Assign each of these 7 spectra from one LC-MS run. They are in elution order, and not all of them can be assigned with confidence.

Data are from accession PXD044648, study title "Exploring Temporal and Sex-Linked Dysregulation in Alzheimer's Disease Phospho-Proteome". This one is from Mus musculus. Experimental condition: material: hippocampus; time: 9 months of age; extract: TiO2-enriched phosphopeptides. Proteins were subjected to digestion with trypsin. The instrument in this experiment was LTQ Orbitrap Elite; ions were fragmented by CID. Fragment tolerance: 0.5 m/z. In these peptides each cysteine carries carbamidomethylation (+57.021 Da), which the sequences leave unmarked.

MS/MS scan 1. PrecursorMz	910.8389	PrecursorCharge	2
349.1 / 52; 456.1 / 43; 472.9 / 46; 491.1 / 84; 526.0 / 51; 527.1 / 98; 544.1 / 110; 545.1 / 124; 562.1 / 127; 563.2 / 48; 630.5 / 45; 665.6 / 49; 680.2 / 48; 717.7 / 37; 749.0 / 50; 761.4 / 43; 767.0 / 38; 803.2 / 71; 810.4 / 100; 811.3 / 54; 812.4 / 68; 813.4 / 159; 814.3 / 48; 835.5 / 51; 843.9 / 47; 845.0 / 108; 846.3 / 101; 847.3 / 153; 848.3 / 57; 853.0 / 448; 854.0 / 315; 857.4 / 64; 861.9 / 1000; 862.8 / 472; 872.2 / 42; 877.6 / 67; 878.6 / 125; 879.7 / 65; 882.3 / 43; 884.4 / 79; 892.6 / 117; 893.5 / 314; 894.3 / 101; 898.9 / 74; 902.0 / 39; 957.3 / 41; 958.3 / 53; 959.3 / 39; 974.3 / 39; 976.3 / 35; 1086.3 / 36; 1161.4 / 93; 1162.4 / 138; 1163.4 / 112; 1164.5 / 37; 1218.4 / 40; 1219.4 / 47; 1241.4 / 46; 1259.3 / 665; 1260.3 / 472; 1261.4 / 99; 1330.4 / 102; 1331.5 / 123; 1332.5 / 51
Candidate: SNSSDAPGEES[Phospho]SSETEK, tentative or SNSSDAPGEESSS[Phospho]ETEK, speculative or SNSSDAPGEESS[Phospho]SETEK, speculative or SNSSDAPGEESSSET[Phospho]EK, speculative
Fragment matches, assuming the first: 472.9 -> b5-H2O+; 491.1 -> b5+; 544.1 -> b6-H2O+; 545.1 -> b6-NH3+; 562.1 -> b6+; 563.2 -> b6+ M+1; 665.6 -> y12++; 680.2 -> y6+; 717.7 -> y14-H3PO4++; 761.4 -> y15-H3PO4++; 810.4 -> y15++; 845.0 -> b9+; 847.3 -> y7+; 848.3 -> y7+ M+1; 861.9 -> parent-H3PO4++; 957.3 -> b10-NH3+; 958.3 -> y8-H2O+; 974.3 -> b10+; 976.3 -> y8+; 1161.4 -> y11-H3PO4+; 1162.4 -> y10+; 1163.4 -> y10+ M+1; 1241.4 -> y11-H2O+; 1259.3 -> y11+; 1260.3 -> y11+ M+1; 1330.4 -> y12+

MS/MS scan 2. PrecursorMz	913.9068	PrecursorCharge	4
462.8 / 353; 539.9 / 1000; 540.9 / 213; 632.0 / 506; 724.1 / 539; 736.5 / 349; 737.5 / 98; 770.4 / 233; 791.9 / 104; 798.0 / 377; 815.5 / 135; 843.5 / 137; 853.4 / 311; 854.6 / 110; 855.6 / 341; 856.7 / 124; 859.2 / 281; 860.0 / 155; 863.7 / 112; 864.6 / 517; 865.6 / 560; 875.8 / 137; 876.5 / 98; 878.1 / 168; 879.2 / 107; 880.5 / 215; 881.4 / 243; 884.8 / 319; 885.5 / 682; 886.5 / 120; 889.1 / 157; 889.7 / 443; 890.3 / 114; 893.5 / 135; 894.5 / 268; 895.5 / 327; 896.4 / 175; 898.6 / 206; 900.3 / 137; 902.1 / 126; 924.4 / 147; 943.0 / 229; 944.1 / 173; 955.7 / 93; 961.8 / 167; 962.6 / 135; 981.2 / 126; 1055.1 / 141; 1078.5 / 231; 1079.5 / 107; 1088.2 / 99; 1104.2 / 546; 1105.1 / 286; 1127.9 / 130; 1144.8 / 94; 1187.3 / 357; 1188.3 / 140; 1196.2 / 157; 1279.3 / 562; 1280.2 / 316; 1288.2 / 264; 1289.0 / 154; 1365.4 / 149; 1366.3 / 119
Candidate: RDS[Phospho]DM[Oxidation]ASHIQQPGGHGNPGPAPSPSPGPGPGPGASER, tentative or RDSDM[Oxidation]AS[Phospho]HIQQPGGHGNPGPAPSPSPGPGPGPGASER, tentative
Fragment matches, assuming the first: 462.8 -> y10++; 539.9 -> y12++; 632.0 -> y14++; 724.1 -> y16++; 736.5 -> b21+++; 770.4 -> y8+; 798.0 -> b23+++; 859.2 -> b7+; 860.0 -> b7+ M+1; 884.8 -> y20++; 889.7 -> parent-H3PO4++++; 924.4 -> y10+; 981.2 -> y11+; 1055.1 -> b21-H3PO4++; 1078.5 -> y12+; 1079.5 -> y12+ M+1; 1104.2 -> b21++; 1144.8 -> y26++; 1196.2 -> b23++; 1288.2 -> b25++; 1365.4 -> b11+ or b27++

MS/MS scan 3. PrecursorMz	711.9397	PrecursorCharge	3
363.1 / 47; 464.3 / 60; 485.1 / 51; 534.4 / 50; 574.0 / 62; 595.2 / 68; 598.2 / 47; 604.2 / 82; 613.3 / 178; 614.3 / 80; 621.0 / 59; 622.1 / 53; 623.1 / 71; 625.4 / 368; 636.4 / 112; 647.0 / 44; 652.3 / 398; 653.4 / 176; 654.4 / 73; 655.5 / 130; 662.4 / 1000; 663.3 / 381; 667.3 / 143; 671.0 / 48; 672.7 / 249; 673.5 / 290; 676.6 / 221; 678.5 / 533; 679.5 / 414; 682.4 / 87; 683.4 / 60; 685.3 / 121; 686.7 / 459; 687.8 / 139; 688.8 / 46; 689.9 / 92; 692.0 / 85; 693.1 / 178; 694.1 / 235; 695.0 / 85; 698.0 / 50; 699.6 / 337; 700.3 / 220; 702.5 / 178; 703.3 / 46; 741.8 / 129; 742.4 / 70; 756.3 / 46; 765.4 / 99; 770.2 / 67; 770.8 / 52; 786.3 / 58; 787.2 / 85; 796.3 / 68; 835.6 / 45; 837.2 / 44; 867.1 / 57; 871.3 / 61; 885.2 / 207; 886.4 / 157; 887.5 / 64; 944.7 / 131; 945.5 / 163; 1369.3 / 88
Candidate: ESES[Phospho]DQEPEEEIGMTSEK, tentative or ES[Phospho]ESDQEPEEEIGMTSEK, tentative
Fragment matches, assuming the first: 363.1 -> y3+; 464.3 -> y4+; 485.1 -> a4+; 595.2 -> y5+; 625.4 -> y11++; 636.4 -> b11-H3PO4++; 652.3 -> y6+; 653.4 -> y6+ M+1; 685.3 -> b11++; 689.9 -> y12++; 693.1 -> b12-H3PO4++; 741.8 -> b12++; 756.3 -> b6+; 765.4 -> y7+; 770.2 -> b13++; 787.2 -> b7-H3PO4+ or b14-H3PO4++; 885.2 -> b7+; 945.5 -> b17-H3PO4++; 1369.3 -> b11+

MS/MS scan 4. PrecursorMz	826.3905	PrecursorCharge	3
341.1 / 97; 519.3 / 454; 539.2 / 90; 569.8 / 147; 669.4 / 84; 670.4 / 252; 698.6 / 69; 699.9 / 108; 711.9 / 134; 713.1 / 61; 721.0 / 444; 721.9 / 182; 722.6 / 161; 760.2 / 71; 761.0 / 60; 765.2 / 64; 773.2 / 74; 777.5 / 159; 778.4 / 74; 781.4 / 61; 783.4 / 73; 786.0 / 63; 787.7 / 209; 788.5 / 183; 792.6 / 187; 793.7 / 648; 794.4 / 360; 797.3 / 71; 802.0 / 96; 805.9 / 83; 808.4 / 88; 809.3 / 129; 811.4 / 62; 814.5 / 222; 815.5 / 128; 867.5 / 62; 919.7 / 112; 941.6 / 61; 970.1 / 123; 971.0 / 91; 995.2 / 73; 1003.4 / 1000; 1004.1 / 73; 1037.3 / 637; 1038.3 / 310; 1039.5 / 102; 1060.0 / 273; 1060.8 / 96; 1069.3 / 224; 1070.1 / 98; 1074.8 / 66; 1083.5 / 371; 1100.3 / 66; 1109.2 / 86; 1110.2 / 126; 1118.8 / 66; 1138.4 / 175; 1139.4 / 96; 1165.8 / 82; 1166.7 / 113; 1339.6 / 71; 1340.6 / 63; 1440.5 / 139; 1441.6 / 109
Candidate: LQVPTPEEMSNLTPESS[Phospho]PELAK, fair or LQVPTPEEMSNLTPES[Phospho]SPELAK, speculative
Fragment matches, assuming the first: 341.1 -> b3+; 519.3 -> y9++; 539.2 -> b5+; 569.8 -> y10++; 670.4 -> b12++; 711.9 -> b13-H2O++; 721.0 -> b13++; 760.2 -> b14-H2O++; 765.2 -> b7+; 783.4 -> y14-H2O++; 792.6 -> y14++; 793.7 -> parent-H3PO4+++; 811.4 -> y7+; 970.1 -> y17++; 1037.3 -> y9+; 1038.3 -> y9+ M+1; 1060.0 -> y19-H2O++; 1069.3 -> y19++ or y20-H3PO4++; 1118.8 -> y20++; 1138.4 -> y10+; 1139.4 -> y10+ M+1; 1165.8 -> b21++; 1339.6 -> b12+; 1340.6 -> b12+ M+1; 1440.5 -> b13+; 1441.6 -> b13+ M+1

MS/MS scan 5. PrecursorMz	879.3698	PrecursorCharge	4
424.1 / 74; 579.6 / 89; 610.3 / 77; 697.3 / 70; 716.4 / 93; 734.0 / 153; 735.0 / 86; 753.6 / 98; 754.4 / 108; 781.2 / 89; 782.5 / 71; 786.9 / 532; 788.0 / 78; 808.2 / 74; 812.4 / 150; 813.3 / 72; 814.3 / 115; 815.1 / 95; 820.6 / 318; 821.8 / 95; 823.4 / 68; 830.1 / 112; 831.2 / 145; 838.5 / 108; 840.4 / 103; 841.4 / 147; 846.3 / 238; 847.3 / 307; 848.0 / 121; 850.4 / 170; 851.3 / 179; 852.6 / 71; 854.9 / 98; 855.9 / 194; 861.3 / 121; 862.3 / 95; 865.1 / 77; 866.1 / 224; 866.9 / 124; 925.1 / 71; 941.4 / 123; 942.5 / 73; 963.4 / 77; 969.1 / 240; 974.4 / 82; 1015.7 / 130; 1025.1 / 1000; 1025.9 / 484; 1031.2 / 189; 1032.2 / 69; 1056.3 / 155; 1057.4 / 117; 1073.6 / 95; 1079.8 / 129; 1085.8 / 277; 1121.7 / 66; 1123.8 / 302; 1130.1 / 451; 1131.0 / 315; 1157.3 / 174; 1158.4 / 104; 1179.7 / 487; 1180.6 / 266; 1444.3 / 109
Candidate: HSAESSTSEDNS[Phospho]PEHPYLPLVTDEDSWYNK, fair or HS[Phospho]AESSTSEDNSPEHPYLPLVTDEDSWYNK, speculative
Fragment matches, assuming the first: 424.1 -> y3+; 610.3 -> y4+; 697.3 -> y5+; 734.0 -> y12++; 786.9 -> b21+++; 820.6 -> b22+++; 838.5 -> b15++; 854.9 -> parent-H3PO4++++; 941.4 -> y7+; 942.5 -> y7+ M+1; 969.1 -> b26+++ or y25-H3PO4+++; 1025.1 -> b18++; 1031.2 -> b10+; 1032.2 -> b10+ M+1; 1056.3 -> y8+; 1057.4 -> y8+ M+1; 1073.6 -> b19++; 1123.8 -> b29+++; 1130.1 -> b20++; 1157.3 -> y9+; 1158.4 -> y9+ M+1; 1179.7 -> b21++

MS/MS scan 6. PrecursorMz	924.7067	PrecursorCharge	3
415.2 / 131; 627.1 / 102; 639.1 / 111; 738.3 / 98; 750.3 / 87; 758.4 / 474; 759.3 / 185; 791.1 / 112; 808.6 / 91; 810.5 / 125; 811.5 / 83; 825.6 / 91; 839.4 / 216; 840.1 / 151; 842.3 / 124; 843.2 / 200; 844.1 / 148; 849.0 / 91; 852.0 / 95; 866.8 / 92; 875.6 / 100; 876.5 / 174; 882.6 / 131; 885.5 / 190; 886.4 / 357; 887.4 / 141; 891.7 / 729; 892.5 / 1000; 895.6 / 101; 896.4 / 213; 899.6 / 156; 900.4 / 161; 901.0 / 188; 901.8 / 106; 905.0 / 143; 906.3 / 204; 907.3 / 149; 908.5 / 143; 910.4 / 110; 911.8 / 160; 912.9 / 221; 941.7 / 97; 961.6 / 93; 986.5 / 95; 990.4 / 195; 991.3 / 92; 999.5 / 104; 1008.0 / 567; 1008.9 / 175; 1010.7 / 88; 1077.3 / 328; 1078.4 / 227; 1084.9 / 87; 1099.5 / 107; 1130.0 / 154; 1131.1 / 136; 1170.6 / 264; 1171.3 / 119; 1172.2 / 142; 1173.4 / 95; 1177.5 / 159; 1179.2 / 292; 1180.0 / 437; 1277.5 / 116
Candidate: DLWPM[Oxidation]VS[Phospho]PEDTQSLSFSEES[Phospho]PSK, fair or DLWPM[Oxidation]VS[Phospho]PEDTQSLSFSEESPS[Phospho]K, speculative
Fragment matches, assuming the first: 415.2 -> b3+; 627.1 -> y5+; 639.1 -> y11++; 758.4 -> b6+; 759.3 -> b6+ M+1; 843.2 -> y7+; 990.4 -> y8+; 991.3 -> y8+ M+1; 1008.0 -> y17++; 1077.3 -> y9+; 1078.4 -> y9+ M+1; 1277.5 -> y11+

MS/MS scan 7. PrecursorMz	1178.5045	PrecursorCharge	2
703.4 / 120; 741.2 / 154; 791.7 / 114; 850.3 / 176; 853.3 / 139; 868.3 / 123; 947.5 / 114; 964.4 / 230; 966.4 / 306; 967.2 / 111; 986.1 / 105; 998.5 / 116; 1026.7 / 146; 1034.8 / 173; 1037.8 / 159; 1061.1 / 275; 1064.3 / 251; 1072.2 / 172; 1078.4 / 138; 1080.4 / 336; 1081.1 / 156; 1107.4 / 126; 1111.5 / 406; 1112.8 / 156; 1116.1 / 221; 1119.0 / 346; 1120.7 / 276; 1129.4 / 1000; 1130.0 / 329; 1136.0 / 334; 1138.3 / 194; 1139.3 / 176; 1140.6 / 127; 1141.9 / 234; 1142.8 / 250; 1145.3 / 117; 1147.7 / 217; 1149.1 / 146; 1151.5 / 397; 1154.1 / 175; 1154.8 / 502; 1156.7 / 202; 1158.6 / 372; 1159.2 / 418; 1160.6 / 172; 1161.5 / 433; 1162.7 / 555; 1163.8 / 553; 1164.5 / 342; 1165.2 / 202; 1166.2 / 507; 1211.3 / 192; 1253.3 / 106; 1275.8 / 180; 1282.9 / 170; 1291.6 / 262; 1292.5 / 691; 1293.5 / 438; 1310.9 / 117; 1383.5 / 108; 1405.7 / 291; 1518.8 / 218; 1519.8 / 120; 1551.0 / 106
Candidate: S[Phospho]ASSS[Phospho]EELINTLNFLDEAQK, speculative or S[Phospho]ASS[Phospho]SEELINTLNFLDEAQK, speculative or S[Phospho]AS[Phospho]SSEELINTLNFLDEAQK, speculative or SAS[Phospho]SS[Phospho]EELINTLNFLDEAQK, speculative
Fragment matches, assuming the first: 703.4 -> y6+; 850.3 -> y7+; 853.3 -> b8-H3PO4+; 947.5 -> y8-NH3+; 964.4 -> y8+; 966.4 -> b9-H3PO4+; 967.2 -> b9-H3PO4+ M+1; 1064.3 -> b9+; 1080.4 -> b10-H3PO4+; 1129.4 -> parent-H3PO4++; 1292.5 -> y11+; 1293.5 -> y11+ M+1; 1405.7 -> y12+; 1518.8 -> y13+; 1519.8 -> y13+ M+1